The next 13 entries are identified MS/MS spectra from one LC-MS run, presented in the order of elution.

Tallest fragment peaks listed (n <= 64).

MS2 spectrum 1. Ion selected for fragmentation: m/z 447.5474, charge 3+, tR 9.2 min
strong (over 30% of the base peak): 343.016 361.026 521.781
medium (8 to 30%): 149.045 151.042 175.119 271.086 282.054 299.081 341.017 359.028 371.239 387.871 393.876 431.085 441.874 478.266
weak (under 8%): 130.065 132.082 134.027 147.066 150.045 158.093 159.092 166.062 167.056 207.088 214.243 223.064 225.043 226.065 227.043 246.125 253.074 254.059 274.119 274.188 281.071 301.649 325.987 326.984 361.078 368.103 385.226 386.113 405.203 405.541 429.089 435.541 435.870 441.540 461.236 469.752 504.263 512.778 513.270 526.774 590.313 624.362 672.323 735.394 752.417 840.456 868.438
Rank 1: C[+58.0055]HSWQNRPVR
Posterior probability: 90%
Peak annotations:
- 175.119: y1+
- 274.188: y2+
- 371.239: y3+
- 385.226: y6++
- 478.266: y7++
- 521.781: y8++
- 590.313: y9++
- 393.876: y9+++
- 299.081: b2+
- 150.045: b2++
- 386.113: b3+
- 158.093: y1-NH3+
- 624.362: y5-NH3+
- 752.417: y6-NH3+
- 469.752: y7-NH3++
- 512.778: y8-H2O++
- 513.270: y8-NH3++
- 281.071: b2-H2O+
- 368.103: b3-H2O+
- 134.027: a1+
- 271.086: a2+
- 441.540: prec-H2O+++
- 441.874: prec-NH3+++
- 159.092: immonium W

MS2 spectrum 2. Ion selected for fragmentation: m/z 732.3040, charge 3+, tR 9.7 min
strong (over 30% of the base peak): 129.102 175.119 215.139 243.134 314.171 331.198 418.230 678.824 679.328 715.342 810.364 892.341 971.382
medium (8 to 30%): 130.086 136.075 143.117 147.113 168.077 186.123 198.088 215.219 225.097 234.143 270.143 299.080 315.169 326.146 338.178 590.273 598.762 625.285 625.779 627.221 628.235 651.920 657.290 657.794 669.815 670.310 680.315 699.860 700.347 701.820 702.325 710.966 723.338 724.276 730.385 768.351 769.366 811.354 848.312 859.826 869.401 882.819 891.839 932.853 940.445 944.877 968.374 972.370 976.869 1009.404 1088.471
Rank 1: LEAVSHTSDM[+15.9949]HC[+58.0055]GYGDSPSK
Posterior probability: 90%
Peak annotations:
- 147.113: y1+
- 234.143: y2+
- 331.198: y3+
- 418.230: y4+
- 590.273: y6+
- 810.364: y8+
- 971.382: y9+
- 628.235: y11++
- 848.312: y15++
- 891.839: y16++
- 243.134: b2+
- 314.171: b3+
- 940.445: b9+
- 932.853: b17++
- 129.102: y1-H2O+
- 130.086: y1-NH3+
- 882.819: y16-H2O++
- 968.374: y18-NH3++
- 972.370: b18-H2O++
- 215.139: a2+
- 326.146: internal-SHT
- 136.075: immonium Y
- 892.341: y16++ isotope

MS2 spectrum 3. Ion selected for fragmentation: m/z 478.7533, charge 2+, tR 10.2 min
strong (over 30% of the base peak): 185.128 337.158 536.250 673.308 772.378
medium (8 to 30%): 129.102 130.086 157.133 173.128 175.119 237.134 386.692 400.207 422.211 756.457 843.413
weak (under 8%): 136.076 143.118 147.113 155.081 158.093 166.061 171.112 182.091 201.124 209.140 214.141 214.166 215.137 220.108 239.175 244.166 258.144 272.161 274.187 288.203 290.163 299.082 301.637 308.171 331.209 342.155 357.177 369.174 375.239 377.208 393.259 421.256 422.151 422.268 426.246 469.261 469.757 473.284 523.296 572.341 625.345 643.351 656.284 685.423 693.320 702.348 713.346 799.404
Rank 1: IAVHC[+58.0055]TVR
Posterior probability: 90%
Peak annotations:
- 175.119: y1+
- 274.187: y2+
- 375.239: y3+
- 536.250: y4+
- 673.308: y5+
- 337.158: y5++
- 772.378: y6+
- 386.692: y6++
- 843.413: y7+
- 422.211: y7++
- 185.128: b2+
- 421.256: b4+
- 158.093: y1-NH3+
- 656.284: y5-NH3+
- 157.133: a2+
- 393.259: a4+
- 143.118: internal-AV-CO
- 171.112: internal-AV
- 173.128: internal-TV-CO
- 201.124: internal-TV
- 209.140: internal-VH-CO
- 237.134: internal-VH
- 299.082: internal-HC[+58.0055]
- 308.171: internal-AVH

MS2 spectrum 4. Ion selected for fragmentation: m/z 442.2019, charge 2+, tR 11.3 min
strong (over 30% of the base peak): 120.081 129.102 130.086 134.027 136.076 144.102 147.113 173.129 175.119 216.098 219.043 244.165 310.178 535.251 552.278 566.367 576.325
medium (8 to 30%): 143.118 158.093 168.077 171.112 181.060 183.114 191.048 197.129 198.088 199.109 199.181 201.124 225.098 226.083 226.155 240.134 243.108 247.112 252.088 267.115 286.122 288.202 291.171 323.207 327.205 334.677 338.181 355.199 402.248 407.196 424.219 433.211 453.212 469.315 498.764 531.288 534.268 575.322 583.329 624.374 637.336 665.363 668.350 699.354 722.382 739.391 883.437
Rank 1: C[+58.0055]GIQNYK
Posterior probability: 90%
Peak annotations:
- 147.113: y1+
- 310.178: y2+
- 424.219: y3+
- 552.278: y4+
- 665.363: y5+
- 722.382: y6+
- 219.043: b2+
- 129.102: y1-H2O+
- 130.086: y1-NH3+
- 407.196: y3-NH3+
- 534.268: y4-H2O+
- 535.251: y4-NH3+
- 134.027: a1+
- 191.048: a2+
- 136.076: immonium Y

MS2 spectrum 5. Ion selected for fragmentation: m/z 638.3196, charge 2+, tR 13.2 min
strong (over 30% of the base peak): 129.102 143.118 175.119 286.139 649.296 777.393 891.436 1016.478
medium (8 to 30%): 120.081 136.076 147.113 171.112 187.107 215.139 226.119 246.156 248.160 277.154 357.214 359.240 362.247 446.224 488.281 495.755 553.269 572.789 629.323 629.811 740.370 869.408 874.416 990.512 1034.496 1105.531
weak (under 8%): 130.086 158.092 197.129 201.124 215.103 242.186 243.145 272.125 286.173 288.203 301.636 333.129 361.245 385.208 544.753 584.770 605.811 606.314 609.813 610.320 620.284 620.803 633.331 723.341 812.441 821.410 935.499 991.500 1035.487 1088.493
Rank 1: GLDVNKC[+58.0055]EIAR
Posterior probability: 90%
Peak annotations:
- 175.119: y1+
- 246.156: y2+
- 359.240: y3+
- 488.281: y4+
- 649.296: y5+
- 777.393: y6+
- 891.436: y7+
- 446.224: y7++
- 990.512: y8+
- 495.755: y8++
- 1105.531: y9+
- 553.269: y9++
- 609.813: y10++
- 171.112: b2+
- 286.139: b3+
- 385.208: b4+
- 158.092: y1-NH3+
- 874.416: y7-NH3+
- 544.753: y9-NH3++
- 610.320: b6-NH3+
- 143.118: a2+
- 357.214: a4+
- 629.811: prec-NH3++
- 187.107: internal-DV-CO
- 215.103: internal-DV
- 243.145: internal-NK

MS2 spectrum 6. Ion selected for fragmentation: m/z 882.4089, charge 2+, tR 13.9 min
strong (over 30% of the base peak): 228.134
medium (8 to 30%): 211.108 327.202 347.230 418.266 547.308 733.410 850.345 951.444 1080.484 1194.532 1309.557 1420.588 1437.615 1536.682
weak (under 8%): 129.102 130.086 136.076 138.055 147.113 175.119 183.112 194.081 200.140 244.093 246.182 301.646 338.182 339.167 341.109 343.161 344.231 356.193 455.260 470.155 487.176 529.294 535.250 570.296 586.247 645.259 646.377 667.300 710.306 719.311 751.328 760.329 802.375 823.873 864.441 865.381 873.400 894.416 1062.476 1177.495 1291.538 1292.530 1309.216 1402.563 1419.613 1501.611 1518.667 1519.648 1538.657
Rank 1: VQVQDNEGC[+58.0055]SVEATVK
Posterior probability: 90%
Peak annotations:
- 147.113: y1+
- 246.182: y2+
- 347.230: y3+
- 418.266: y4+
- 547.308: y5+
- 646.377: y6+
- 733.410: y7+
- 894.416: y8+
- 951.444: y9+
- 1080.484: y10+
- 1194.532: y11+
- 1309.557: y12+
- 1437.615: y13+
- 719.311: y13++
- 1536.682: y14+
- 228.134: b2+
- 327.202: b3+
- 455.260: b4+
- 129.102: y1-H2O+
- 130.086: y1-NH3+
- 529.294: y5-H2O+
- 1062.476: y10-H2O+
- 1177.495: y11-NH3+
- 1291.538: y12-H2O+
- 1292.530: y12-NH3+
- 1419.613: y13-H2O+
- 1420.588: y13-NH3+
- 710.306: y13-H2O++
- 1519.648: y14-NH3+
- 760.329: y14-NH3++
- 823.873: y15-H2O++
- 211.108: b2-NH3+
- 667.300: b6-NH3+
- 1501.611: b14-NH3+
- 200.140: a2+
- 873.400: prec-H2O++
- 244.093: internal-QD
- 343.161: internal-VQD
- 356.193: internal-QVQ
- 487.176: internal-QDNE

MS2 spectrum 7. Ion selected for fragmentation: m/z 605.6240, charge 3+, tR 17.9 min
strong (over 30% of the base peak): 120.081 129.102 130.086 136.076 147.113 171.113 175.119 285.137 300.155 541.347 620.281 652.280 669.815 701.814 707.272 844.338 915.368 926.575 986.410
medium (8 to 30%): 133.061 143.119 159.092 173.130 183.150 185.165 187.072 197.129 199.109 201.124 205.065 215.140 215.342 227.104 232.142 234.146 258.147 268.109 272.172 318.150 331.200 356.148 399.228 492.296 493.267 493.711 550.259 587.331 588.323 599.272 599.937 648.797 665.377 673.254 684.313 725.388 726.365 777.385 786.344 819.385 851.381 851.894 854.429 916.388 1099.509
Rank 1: IGELVGM[+15.9949]LAAHC[+58.0055]QGEGR
Posterior probability: 90%
Peak annotations:
- 175.119: y1+
- 232.142: y2+
- 707.272: y6+
- 844.338: y7+
- 915.368: y8+
- 986.410: y9+
- 493.711: y9++
- 1099.509: y10+
- 550.259: y10++
- 652.280: y12++
- 701.814: y13++
- 851.381: y16++
- 171.113: b2+
- 300.155: b3+
- 620.281: y12-CH4SO++
- 669.815: y13-CH4SO++
- 819.385: y16-CH4SO++
- 143.119: a2+
- 318.150: internal-GM[+15.9949]L

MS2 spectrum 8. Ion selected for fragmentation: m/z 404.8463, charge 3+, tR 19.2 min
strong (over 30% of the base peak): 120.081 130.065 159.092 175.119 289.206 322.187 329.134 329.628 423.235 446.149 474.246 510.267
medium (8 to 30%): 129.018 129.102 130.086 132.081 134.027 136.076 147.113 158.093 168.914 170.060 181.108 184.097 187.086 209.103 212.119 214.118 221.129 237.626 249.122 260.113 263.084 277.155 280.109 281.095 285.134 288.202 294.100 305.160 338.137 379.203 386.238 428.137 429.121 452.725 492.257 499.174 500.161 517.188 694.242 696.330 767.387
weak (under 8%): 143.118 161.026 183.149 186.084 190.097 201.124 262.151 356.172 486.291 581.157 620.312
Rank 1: C[+58.0055]FHAWSTFR
Posterior probability: 90%
Peak annotations:
- 175.119: y1+
- 322.187: y2+
- 423.235: y3+
- 212.119: y3++
- 510.267: y4+
- 767.387: y6+
- 452.725: y7++
- 446.149: b3+
- 517.188: b4+
- 158.093: y1-NH3+
- 305.160: y2-NH3+
- 492.257: y4-H2O+
- 428.137: b3-H2O+
- 499.174: b4-H2O+
- 134.027: a1+
- 281.095: a2+
- 181.108: internal-HA-CO
- 209.103: internal-HA
- 221.129: internal-TF-CO
- 249.122: internal-TF
- 285.134: internal-FH
- 356.172: internal-FHA
- 120.081: immonium F
- 159.092: immonium W

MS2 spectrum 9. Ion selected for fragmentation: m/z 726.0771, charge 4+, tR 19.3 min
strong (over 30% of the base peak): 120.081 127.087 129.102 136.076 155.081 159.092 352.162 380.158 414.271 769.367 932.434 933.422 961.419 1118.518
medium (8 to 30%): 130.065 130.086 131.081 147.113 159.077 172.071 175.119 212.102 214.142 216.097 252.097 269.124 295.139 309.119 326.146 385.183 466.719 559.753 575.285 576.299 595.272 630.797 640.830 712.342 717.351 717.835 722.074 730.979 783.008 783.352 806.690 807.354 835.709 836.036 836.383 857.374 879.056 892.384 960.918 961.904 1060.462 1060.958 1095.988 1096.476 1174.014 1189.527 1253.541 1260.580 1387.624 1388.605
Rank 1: GPNGASAGVAAQHSQC[+58.0055]FAAWYGHC[+58.0055]PGLK
Posterior probability: 90%
Peak annotations:
- 147.113: y1+
- 414.271: y4+
- 575.285: y5+
- 712.342: y6+
- 769.367: y7+
- 385.183: y7++
- 932.434: y8+
- 466.719: y8++
- 559.753: y9++
- 1189.527: y10+
- 595.272: y10++
- 1260.580: y11+
- 630.797: y11++
- 960.918: y16++
- 1060.462: y18++
- 1095.988: y19++
- 730.979: y19+++
- 1174.014: y21++
- 783.008: y21+++
- 806.690: y22+++
- 835.709: y23+++
- 155.081: b2+
- 269.124: b3+
- 326.146: b4+
- 1118.518: b13+
- 892.384: b19++
- 129.102: y1-H2O+
- 130.086: y1-NH3+
- 252.097: b3-NH3+
- 309.119: b4-NH3+
- 380.158: b5-NH3+
- 836.383: b11-NH3+
- 127.087: a2+
- 131.081: internal-AS-CO
- 159.077: internal-AS
- 172.071: internal-NG
- 212.102: internal-PN
- 216.097: internal-SQ
- 120.081: immonium F
- 136.076: immonium Y
- 159.092: immonium W
- 836.036: y23+++ isotope
- 961.419: y16++ isotope
- 1060.958: y18++ isotope

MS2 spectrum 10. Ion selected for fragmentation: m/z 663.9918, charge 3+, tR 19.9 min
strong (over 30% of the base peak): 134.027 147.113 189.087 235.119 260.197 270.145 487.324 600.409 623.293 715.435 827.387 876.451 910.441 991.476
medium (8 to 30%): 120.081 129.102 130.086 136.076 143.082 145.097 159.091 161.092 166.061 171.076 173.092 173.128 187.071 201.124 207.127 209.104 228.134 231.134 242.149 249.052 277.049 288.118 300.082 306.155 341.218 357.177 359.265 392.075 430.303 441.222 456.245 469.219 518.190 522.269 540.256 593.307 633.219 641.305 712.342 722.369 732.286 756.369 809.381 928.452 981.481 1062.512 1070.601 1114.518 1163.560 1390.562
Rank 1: STVPHAYATADC[+58.0055]DLGAVLK
Posterior probability: 90%
Peak annotations:
- 147.113: y1+
- 260.197: y2+
- 359.265: y3+
- 430.303: y4+
- 487.324: y5+
- 600.409: y6+
- 715.435: y7+
- 876.451: y8+
- 991.476: y9+
- 1062.512: y10+
- 1163.560: y11+
- 189.087: b2+
- 522.269: b5+
- 593.307: b6+
- 756.369: b7+
- 928.452: b9+
- 1114.518: b11+
- 1390.562: b13+
- 129.102: y1-H2O+
- 130.086: y1-NH3+
- 171.076: b2-H2O+
- 270.145: b3-H2O+
- 910.441: b9-H2O+
- 981.481: b10-H2O+
- 161.092: a2+
- 145.097: internal-AT-CO
- 173.092: internal-AT
- 173.128: internal-TV-CO
- 187.071: internal-AD
- 201.124: internal-TV
- 209.104: internal-HA
- 228.134: internal-GAV
- 235.119: internal-PH
- 242.149: internal-LGA
- 249.052: internal-DC[+58.0055]-CO
- 277.049: internal-DC[+58.0055]
- 288.118: internal-TAD
- 306.155: internal-PHA
- 341.218: internal-LGAV
- 357.177: internal-DLGA
- 392.075: internal-DC[+58.0055]D
- 469.219: internal-PHAY
- 540.256: internal-PHAYA
- 641.305: internal-PHAYAT
- 136.076: immonium Y

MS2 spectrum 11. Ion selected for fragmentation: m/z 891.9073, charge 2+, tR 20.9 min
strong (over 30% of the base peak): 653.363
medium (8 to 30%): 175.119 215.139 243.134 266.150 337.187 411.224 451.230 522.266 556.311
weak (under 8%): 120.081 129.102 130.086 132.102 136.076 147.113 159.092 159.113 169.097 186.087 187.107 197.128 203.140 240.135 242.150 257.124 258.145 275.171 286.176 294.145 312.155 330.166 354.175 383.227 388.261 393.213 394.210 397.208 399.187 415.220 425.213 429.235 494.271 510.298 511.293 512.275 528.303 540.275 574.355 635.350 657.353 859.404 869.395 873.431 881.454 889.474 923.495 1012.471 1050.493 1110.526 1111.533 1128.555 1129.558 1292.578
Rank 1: LETM[+15.9949]NQC[+58.0055]WESVLQK
Posterior probability: 90%
Peak annotations:
- 147.113: y1+
- 275.171: y2+
- 388.261: y3+
- 574.355: y5+
- 889.474: y7+
- 1050.493: y8+
- 1292.578: y10+
- 243.134: b2+
- 129.102: y1-H2O+
- 130.086: y1-NH3+
- 258.145: y2-NH3+
- 215.139: a2+
- 159.092: immonium W

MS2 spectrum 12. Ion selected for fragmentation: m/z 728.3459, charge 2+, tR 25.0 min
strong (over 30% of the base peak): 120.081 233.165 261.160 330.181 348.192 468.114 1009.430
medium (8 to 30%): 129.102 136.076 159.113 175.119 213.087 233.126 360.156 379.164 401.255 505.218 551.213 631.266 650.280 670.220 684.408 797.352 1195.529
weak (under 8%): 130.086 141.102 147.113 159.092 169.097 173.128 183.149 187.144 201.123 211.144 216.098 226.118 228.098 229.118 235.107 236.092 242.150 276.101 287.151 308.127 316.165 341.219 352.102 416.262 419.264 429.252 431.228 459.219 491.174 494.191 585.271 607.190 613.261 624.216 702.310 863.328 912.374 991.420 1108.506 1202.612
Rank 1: LFSVPDFVGDAC[+58.0055]K
Posterior probability: 90%
Peak annotations:
- 147.113: y1+
- 308.127: y2+
- 379.164: y3+
- 494.191: y4+
- 551.213: y5+
- 650.280: y6+
- 797.352: y7+
- 912.374: y8+
- 1009.430: y9+
- 505.218: y9++
- 1108.506: y10+
- 1195.529: y11+
- 261.160: b2+
- 348.192: b3+
- 129.102: y1-H2O+
- 130.086: y1-NH3+
- 991.420: y9-H2O+
- 330.181: b3-H2O+
- 429.252: b4-H2O+
- 233.165: a2+
- 213.087: internal-PD
- 235.107: internal-FS
- 360.156: internal-PDF
- 431.228: internal-FSVP
- 120.081: immonium F

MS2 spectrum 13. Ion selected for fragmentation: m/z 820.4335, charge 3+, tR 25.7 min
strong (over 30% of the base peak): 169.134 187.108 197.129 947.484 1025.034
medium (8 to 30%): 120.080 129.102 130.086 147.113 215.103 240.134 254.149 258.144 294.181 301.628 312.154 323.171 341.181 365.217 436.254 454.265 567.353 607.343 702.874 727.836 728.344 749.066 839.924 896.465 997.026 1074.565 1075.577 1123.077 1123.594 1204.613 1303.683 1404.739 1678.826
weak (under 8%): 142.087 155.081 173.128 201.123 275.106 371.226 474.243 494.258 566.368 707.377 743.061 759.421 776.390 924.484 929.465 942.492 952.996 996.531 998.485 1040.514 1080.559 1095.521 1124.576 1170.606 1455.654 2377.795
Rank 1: DVPVGSIIC[+58.0055]ITVEKPQDIEAFK
Posterior probability: 90%
Peak annotations:
- 147.113: y1+
- 294.181: y2+
- 365.217: y3+
- 494.258: y4+
- 607.343: y5+
- 947.484: y8+
- 474.243: y8++
- 1075.577: y9+
- 1204.613: y10+
- 1303.683: y11+
- 1404.739: y12+
- 702.874: y12++
- 759.421: y13++
- 1678.826: y14+
- 839.924: y14++
- 896.465: y15++
- 952.996: y16++
- 996.531: y17++
- 1025.034: y18++
- 1074.565: y19++
- 1123.077: y20++
- 749.066: y20+++
- 215.103: b2+
- 312.154: b3+
- 129.102: y1-H2O+
- 130.086: y1-NH3+
- 929.465: y8-H2O+
- 187.108: a2+
- 169.134: internal-VP-CO
- 173.128: internal-SI-CO
- 197.129: internal-VP
- 201.123: internal-SI
- 240.134: internal-EK-H2O
- 254.149: internal-PVG
- 258.144: internal-EK
- 275.106: internal-IC[+58.0055]
- 341.181: internal-PVGS
- 371.226: internal-GSII
- 454.265: internal-VEKP
- 567.353: internal-PVGSII
- 120.080: immonium F
- 997.026: y17++ isotope

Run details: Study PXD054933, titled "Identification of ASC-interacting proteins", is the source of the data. Derived from Mus musculus. Experimental condition: material: bone marrow-derived macrophages; genotype: Asc knockout; treatment: LPS plus ATP; dose: LPS 500 ng/mL, ATP 5 mM; extract: anti-ASC immunoprecipitation. The proteins had been digested by trypsin. The peptide ions were fragmented by HCD; the mass spectrometer was Q Exactive HF.